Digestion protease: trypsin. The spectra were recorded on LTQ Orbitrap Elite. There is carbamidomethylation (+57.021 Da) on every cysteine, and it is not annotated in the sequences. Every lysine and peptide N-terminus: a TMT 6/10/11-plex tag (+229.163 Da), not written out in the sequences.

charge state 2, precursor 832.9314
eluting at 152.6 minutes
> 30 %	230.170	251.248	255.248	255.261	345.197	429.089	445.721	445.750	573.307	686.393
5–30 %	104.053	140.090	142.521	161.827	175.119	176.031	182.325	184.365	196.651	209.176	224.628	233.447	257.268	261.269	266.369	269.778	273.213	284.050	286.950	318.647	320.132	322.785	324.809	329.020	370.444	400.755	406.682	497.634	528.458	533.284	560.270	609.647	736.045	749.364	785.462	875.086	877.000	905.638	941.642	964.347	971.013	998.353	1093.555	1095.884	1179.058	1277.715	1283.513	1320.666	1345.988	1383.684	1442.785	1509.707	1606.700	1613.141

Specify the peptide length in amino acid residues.
Peptide length = 13 residues.

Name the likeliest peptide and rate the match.
DIDLVMSEGLGMR
Match probability: 99%
Other candidates: none close

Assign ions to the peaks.
immonium M 104.053
y1 175.119
cleaved tag 230.170
b1 345.197
y5 533.284
b3 573.307
b4 686.393
y7 749.364
b5 785.462
y12 1320.666